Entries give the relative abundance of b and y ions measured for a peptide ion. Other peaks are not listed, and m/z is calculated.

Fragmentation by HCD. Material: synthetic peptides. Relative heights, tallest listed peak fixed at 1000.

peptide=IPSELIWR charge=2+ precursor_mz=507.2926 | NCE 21
211.144 <80> b2
361.198 <30> y2
402.224 <20> y6^2
427.219 <20> b4
450.751 <1000> y7^2
474.282 <30> y3
540.303 <30> b5
587.366 <50> y4
653.387 <10> b6
716.409 <30> y5
803.441 <190> y6
900.494 <180> y7

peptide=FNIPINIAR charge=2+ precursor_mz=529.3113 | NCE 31
175.119 <30> y1
246.156 <10> y2
262.119 <780> b2
342.214 <140> y6^2
375.203 <40> b3
398.756 <40> y7^2
473.283 <50> y4
586.367 <70> y5
683.420 <1000> y6
796.504 <100> y7
910.547 <20> y8

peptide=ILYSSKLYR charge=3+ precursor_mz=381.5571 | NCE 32
175.119 <260> y1
227.175 <50> b2
290.184 <60> y4^2
333.700 <100> y5^2
338.182 <190> y2
377.216 <270> y6^2
451.266 <450> y3
458.748 <210> y7^2
515.290 <40> y8^2
579.361 <200> y4
666.393 <480> y5
753.425 <1000> y6
916.489 <200> y7

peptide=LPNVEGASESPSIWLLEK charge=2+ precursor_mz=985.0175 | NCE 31
147.113 <300> y1
211.144 <450> b2
276.155 <450> y2
325.187 <962> b3
389.239 <712> y3
424.255 <750> b4
502.324 <638> y4
553.298 <488> b5
610.320 <100> b6
681.357 <225> b7
688.403 <1000> y5
768.389 <75> b8
801.487 <112> y6
888.519 <50> y7
897.431 <175> b9
928.475 <162> y17^2
984.463 <188> b10
1072.604 <450> y9
1168.548 <137> b12
1201.646 <200> y10
1281.632 <200> b13
1288.678 <488> y11
1359.715 <150> y12
1416.737 <600> y13
1467.711 <62> b14
1545.780 <350> y14
1644.848 <62> y15
1758.891 <62> y16

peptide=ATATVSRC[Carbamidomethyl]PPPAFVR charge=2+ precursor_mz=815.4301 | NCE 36
173.092 <140> b2
175.119 <620> y1
274.187 <80> y2
345.177 <150> b4
421.256 <30> y3
424.208 <30> b8^2
444.245 <40> b5
472.735 <80> b9^2
521.261 <120> b10^2
550.295 <20> y9^2
569.787 <40> b11^2
589.346 <40> y5
593.811 <30> y10^2
605.306 <30> b12^2
643.345 <70> y11^2
686.398 <160> y6
687.378 <240> b7
729.388 <50> y13^2
783.451 <1000> y7
847.409 <280> b8
943.482 <410> y8
944.462 <220> b9
1209.604 <170> b12
1356.673 <100> b13

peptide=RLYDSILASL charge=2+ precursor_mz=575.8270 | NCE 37
132.102 <260> y1
219.134 <500> y2
290.171 <30> y3
433.256 <20> b3
548.283 <350> b4
635.315 <490> b5
718.398 <40> y7
748.399 <1000> b6
861.483 <530> b7
932.520 <240> b8
1019.552 <50> b9

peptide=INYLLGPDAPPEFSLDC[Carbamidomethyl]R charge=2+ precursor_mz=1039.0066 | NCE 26
175.119 <20> y1
228.134 <150> b2
335.150 <150> y2
391.198 <610> b3
450.177 <50> y3
504.282 <570> b4
560.758 <90> y9^2
563.261 <30> y4
617.366 <200> b5
650.293 <80> y5
674.387 <130> b6
702.317 <80> y12^2
730.827 <120> y13^2
787.369 <130> y14^2
797.361 <70> y6
843.911 <70> y15^2
886.467 <20> b8
925.443 <70> y16^2
926.404 <10> y7
957.504 <180> b9
1023.456 <90> y8
1054.557 <10> b10
1120.509 <910> y9
1191.546 <220> y10
1306.573 <40> y11
1403.626 <610> y12
1427.721 <10> b13
1460.647 <1000> y13
1573.732 <290> y14
1686.816 <30> y15

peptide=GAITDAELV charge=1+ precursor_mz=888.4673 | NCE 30
118.086 <60> y1
231.170 <220> y2
242.150 <870> b3
343.198 <940> b4
458.225 <310> b5
529.262 <560> b6
658.304 <1000> b7